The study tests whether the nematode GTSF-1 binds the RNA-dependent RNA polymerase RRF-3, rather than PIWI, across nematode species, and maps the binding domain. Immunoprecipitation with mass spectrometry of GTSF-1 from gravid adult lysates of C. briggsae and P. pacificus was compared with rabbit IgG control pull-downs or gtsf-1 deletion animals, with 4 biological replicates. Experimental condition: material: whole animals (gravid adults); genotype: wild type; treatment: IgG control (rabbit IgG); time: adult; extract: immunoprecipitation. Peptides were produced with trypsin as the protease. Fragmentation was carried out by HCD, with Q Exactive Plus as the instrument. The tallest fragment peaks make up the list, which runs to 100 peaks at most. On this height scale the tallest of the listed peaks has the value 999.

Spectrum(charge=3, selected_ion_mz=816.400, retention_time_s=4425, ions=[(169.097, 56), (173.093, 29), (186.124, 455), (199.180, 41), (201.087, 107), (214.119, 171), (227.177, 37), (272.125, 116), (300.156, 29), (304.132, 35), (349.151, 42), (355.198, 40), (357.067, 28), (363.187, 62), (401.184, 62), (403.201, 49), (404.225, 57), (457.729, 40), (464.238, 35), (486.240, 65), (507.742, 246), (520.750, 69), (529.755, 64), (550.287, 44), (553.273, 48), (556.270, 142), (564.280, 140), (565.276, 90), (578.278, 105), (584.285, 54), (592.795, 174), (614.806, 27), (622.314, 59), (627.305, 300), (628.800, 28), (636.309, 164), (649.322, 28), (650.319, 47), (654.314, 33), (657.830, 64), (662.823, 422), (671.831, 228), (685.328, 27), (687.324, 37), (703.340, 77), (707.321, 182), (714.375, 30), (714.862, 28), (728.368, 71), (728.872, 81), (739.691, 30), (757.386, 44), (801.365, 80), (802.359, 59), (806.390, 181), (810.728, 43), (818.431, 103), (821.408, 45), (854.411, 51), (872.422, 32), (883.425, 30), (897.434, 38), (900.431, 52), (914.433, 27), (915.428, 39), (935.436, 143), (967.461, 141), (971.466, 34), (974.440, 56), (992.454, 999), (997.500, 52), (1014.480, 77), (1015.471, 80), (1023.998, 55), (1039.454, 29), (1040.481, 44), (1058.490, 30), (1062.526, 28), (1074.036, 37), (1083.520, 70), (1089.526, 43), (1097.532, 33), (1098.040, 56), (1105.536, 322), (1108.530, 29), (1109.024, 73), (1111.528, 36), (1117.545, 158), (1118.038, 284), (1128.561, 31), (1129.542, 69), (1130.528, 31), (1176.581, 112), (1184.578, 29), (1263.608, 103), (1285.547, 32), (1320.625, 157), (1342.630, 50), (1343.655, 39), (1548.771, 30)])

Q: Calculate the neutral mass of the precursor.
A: Multiplying (m/z − 1.00728) by 3 gives a neutral mass of 2446.178 Da.

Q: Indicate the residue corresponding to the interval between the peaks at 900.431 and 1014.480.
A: The gap equals 114.049 and corresponds to asparagine (N), which has a residue mass of 114.043.

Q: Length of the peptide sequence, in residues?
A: 23 residues in total.

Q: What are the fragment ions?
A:
363.187,y3
464.238,y4
578.278,y5
707.321,y6
806.390,y7
935.436,y8
992.454,y9
1105.536,y10
553.273,y10(2+)
1176.581,y11
1263.608,y12
1320.625,y13
1117.545,y21(2+)
214.119,b2
900.431,b8
1014.480,b9
507.742,b9(2+)
564.280,b10(2+)
1184.578,b11
592.795,b11(2+)
636.309,b12(2+)
671.831,b13(2+)
728.368,b14(2+)
821.408,b16(2+)
173.093,y3-H2O(2+)
974.440,y9-H2O
1108.530,y21-H2O(2+)
1109.024,y21-NH3(2+)
584.285,b11-NH3(2+)
627.305,b12-H2O(2+)
662.823,b13-H2O(2+)
186.124,a2
810.728,parent-NH3(3+)
300.156,LGE internal
687.324,PHDHSL internal
728.872,b14(2+) 13C
1118.038,y21(2+) 13C

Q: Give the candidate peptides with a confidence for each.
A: NVPHDHSLNLGSALGEVENTSEK
Probability correct: 99%